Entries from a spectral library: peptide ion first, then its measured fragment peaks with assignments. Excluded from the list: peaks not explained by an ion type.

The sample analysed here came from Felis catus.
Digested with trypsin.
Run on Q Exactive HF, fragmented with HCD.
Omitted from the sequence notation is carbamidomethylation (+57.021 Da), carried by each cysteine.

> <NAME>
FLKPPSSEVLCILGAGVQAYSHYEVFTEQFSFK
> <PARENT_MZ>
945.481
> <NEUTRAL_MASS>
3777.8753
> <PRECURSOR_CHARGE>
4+
261.160;44 = b2+ / 274.123;86 = internal-LC / 282.144;22 = internal-PPS / 285.157;60 = internal-GVQ / 294.182;63 = y2+ / 299.174;24 = internal-VQA
356.193;32 = internal-AGVQ / 381.214;99 = y3+ / 387.210;29 = internal-LCI / 443.739;31 = b8++ / 493.274;43 = b9++ / 498.220;75 = internal-PPSSE
528.283;70 = y4+ / 597.287;79 = internal-PPSSEV / 639.314;24 = y5-NH3+ / 656.343;49 = y5+ / 767.384;19 = y6-H2O+ / 785.385;32 = y6+
906.414;21 = y14++ / 941.937;21 = y15++ / 985.536;89 = b9+ / 997.459;39 = y16-NH3++ / 1005.973;20 = y16++ / 1033.502;77 = y8+
1084.015;42 = y18++ / 1084.519;63 = y18++ iso1 / 1098.623;59 = b10+ / 1119.539;24 = y19++ / 1132.569;42 = y9+ / 1148.051;100 = y20++
1204.598;45 = y21++ / 1258.655;45 = b11+ / 1261.617;70 = y10+ / 1371.735;24 = b12+ / 1424.678;66 = y11+ / 1561.740;48 = y12+
1648.769;69 = y13+ / 1811.843;38 = y14+ / 1882.893;34 = y15+
$$$$
Assignment confidence: 99%